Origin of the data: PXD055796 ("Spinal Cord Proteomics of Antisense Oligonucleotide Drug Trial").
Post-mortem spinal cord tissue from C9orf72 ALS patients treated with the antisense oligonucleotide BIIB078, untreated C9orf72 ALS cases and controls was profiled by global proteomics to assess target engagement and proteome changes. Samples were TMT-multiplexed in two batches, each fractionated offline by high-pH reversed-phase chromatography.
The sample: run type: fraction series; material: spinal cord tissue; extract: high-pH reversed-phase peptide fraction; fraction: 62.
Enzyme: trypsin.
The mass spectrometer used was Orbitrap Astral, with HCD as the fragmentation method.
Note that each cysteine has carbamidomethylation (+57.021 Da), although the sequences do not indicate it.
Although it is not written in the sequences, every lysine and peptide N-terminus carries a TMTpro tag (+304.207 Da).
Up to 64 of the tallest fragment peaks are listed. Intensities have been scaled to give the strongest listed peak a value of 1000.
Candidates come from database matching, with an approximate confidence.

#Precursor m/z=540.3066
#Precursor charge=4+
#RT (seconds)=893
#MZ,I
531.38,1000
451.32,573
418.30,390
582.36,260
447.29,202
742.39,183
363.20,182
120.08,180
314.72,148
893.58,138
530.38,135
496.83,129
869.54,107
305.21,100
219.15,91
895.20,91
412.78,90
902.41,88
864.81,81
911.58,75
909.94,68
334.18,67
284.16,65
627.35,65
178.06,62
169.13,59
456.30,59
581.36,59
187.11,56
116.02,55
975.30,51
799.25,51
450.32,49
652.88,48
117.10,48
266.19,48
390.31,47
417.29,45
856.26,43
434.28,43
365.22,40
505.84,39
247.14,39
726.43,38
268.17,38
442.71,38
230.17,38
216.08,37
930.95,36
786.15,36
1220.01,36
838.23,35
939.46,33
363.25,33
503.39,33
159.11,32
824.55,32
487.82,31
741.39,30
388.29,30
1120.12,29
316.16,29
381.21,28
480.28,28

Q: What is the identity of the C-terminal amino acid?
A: It is lysine (K).

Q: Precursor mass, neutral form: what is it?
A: The neutral mass is 2157.197 Da, from (m/z − 1.00728) × 4.

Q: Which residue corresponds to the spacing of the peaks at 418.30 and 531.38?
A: Measured gap 113.08 versus residue mass 113.08: a match to leucine or isoleucine (L/I).

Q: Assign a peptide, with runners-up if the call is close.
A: ILPPVSVFVCCMK
Assignment confidence: 99%
Alternative assignments: none

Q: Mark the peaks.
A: y1+ (451.32), y2+ (582.36), y3+ (742.39), y4+ (902.41), b1+ (418.30), b2+ (531.38), b5+ (824.55), b6+ (911.58), b6-H2O+ (893.58), a1+ (390.31), a2+ (503.39), VS-CO internal (159.11), VS internal (187.11), VF-CO internal (219.15), VF internal (247.14), PVS internal (284.16), SVF-H2O internal (316.16), SVF internal (334.18), PPVS internal (381.21), PPVSV internal (480.28), PPVSVF internal (627.35), F immonium (120.08), intact tag (305.21)

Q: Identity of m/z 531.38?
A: m/z 531.38 is labelled b2+, which refers to the first 2 residues (IL), charge 1+.

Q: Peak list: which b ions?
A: b1, b2, b5 and b6.

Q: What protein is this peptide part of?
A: Protein-arginine deiminase type-2 (PADI2, Q9Y2J8), residues 303 to 315.